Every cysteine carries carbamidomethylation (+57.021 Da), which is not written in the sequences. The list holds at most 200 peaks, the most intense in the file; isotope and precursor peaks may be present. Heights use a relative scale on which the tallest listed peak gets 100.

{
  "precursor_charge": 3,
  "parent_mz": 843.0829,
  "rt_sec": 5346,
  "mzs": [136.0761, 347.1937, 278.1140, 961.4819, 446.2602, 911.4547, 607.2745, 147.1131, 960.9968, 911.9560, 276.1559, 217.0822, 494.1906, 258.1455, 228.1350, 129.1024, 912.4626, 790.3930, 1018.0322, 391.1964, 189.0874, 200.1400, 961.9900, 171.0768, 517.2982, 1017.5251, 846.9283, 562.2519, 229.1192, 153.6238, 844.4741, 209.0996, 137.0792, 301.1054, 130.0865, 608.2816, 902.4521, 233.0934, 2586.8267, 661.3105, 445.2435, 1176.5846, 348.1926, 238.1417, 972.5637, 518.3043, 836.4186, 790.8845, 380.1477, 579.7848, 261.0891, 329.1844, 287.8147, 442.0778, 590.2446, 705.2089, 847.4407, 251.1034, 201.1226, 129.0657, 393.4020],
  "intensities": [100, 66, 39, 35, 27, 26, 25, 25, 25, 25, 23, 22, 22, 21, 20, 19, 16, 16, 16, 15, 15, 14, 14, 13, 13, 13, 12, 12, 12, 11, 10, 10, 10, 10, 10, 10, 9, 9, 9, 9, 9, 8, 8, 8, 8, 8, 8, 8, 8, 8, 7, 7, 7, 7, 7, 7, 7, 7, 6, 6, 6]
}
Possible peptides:
#1 TDYNLVELGGANRYETN[Deamidated]VAVAEK - moderate, 70%
#2 TDYNLVELGGAN[Deamidated]RYETNVAVAEK - very weak, 20%
Labelled peaks, taking the likeliest candidate: GA internal = 129.0657, y1-H2O = 129.1024, y1-NH3 = 130.0865, immonium Y = 136.0761, immonium Y iso1 = 137.0792, y1 = 147.1131, a2 = 189.0874, NL-CO internal = 200.1400, VE-CO internal = 201.1226, b2 = 217.0822, NL internal = 228.1350, VE internal = 229.1192, y2-H2O = 258.1455, y2 = 276.1559, YN internal = 278.1140, y3-H2O = 329.1844, y3 = 347.1937, b3 = 380.1477, YNL internal = 391.1964, y4 = 446.2602, b4 = 494.1906, y5 = 517.2982, y5 iso1 = 518.3043, b5-NH3 = 590.2446, b5 = 607.2745, b5 iso1 = 608.2816, y15(2+) = 790.3930, y16(2+) = 846.9283, y17-H2O(2+) = 902.4521, y17(2+) = 911.4547, y17(2+) iso1 = 911.9560, y17(2+) iso2 = 912.4626, y18(2+) = 960.9968, y9 = 961.4819, y19(2+) = 1017.5251, y19(2+) iso1 = 1018.0322

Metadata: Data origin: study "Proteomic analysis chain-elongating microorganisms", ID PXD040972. Recorded for this sample: organism: Clostridium kluyveri-dominated enrichment culture; material: cell pellet; medium: mineral medium. Cleavage enzyme: trypsin. MS/MS on Q Exactive, fragmentation by HCD.